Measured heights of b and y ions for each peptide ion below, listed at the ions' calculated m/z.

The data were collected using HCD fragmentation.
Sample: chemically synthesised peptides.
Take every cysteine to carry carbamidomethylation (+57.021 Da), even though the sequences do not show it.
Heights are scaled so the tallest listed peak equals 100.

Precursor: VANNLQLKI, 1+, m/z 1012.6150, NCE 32
171.113 7 b2
260.197 26 y2
285.156 14 b3
373.281 17 y3
399.199 52 b4
501.340 30 y4
512.283 100 b5
614.424 18 y5
640.341 52 b6
728.466 12 y6
753.425 37 b7
842.509 9 y7
881.520 14 b8
913.547 6 y8

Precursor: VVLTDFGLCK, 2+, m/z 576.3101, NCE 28
147.113 3 y1
199.144 71 b2
307.143 8 y2
312.228 9 b3
413.276 3 b4
420.228 2 y3
420.700 1 y7++
477.242 20 y8++
477.249 20 y4
526.776 2 y9++
528.303 1 b5
624.317 14 y5
675.371 1 b6
739.344 21 y6
840.392 47 y7
953.476 100 y8
1052.544 8 y9

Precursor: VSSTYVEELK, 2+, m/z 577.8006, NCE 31
147.113 17 y1
187.108 65 b2
260.197 14 y2
375.187 2 b4
389.239 4 y3
390.711 3 y6++
441.234 3 y7++
484.750 3 y8++
518.282 23 y4
528.266 6 y9++
538.251 4 b5
617.350 35 y5
780.414 47 y6
881.461 28 y7
968.494 100 y8
1055.526 64 y9

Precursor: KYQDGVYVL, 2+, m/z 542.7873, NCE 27
132.102 32 y1
231.170 21 y2
292.166 1 b2
296.640 1 b5++
346.174 1 b6++
394.234 3 y3
420.224 3 b3
427.706 3 b7++
477.240 1 b8++
535.251 6 b4
592.273 4 b5
691.341 57 b6
854.404 100 b7
953.473 33 b8

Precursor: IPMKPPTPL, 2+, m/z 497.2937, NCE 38
132.102 1 y1
211.144 6 b2
229.155 95 y2
330.202 3 y3
332.696 1 b6++
342.185 1 b3
427.255 3 y4
431.746 5 b8++
440.752 24 y8++
470.280 4 b4
524.308 100 y5
567.332 1 b5
652.403 18 y6
765.433 5 b7
783.443 21 y7
862.486 1 b8
880.496 7 y8

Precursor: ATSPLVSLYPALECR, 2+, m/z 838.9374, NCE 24
173.092 1 b2
175.119 2 y1
260.124 1 b3
335.150 5 y2
357.177 3 b4
464.192 6 y3
470.261 12 b5
569.329 24 b6
577.276 2 y4
604.311 1 y10++
648.313 3 y5
656.361 5 b7
709.379 60 y12++
745.366 88 y6
752.895 18 y13++
769.445 8 b8
908.429 64 y7
932.509 10 b9
1021.514 23 y8
1029.562 1 b10
1108.546 100 y9
1207.614 28 y10
1213.683 1 b12
1320.698 3 y11
1417.751 8 y12
1504.783 1 y13

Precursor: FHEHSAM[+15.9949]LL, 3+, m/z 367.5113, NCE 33
132.102 38 y1
245.186 2 y2
276.122 26 b4++
285.135 31 b2
319.638 87 b5++
355.156 100 b6++
392.221 6 y3
414.177 17 b3
428.674 29 b7++
551.236 29 b4
638.268 15 b5
709.305 33 b6
856.341 8 b7